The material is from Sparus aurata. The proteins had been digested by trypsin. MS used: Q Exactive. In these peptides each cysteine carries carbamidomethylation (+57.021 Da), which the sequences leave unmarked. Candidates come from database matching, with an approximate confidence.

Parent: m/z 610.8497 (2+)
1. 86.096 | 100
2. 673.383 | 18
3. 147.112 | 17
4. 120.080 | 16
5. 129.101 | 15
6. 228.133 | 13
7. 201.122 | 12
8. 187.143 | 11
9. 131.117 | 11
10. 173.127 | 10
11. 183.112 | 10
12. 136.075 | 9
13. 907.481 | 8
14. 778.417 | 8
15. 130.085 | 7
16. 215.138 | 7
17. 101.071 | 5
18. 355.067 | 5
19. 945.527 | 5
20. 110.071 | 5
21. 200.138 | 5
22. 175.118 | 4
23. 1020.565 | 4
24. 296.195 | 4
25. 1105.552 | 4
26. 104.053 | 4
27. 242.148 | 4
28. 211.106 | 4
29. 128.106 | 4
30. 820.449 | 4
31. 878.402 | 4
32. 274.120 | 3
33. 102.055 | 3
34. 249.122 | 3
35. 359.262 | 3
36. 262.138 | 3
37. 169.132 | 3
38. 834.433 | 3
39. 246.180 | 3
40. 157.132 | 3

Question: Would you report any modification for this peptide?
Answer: None.

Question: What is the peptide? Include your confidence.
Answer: {"VTLSFPSTLQK": "99%"}

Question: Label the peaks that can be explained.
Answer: imm. L/I at 86.10 | imm. Q at 101.07 | imm. F at 120.08 | y1-H2O at 129.10 | y1-NH3 at 130.09 | y1 at 147.11 | a2 at 173.13 | b2-H2O at 183.11 | internal-TL-CO at 187.14 | b2 at 201.12 | internal-TL at 215.14 | internal-LQ at 242.15 | b3-H2O at 296.20 | y6 at 673.38 | y7 at 820.45 | y8 at 907.48 | y9 at 1020.57

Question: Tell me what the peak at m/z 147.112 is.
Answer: What appears at m/z 147.112 is y1, namely the last residue (K), charge 1+.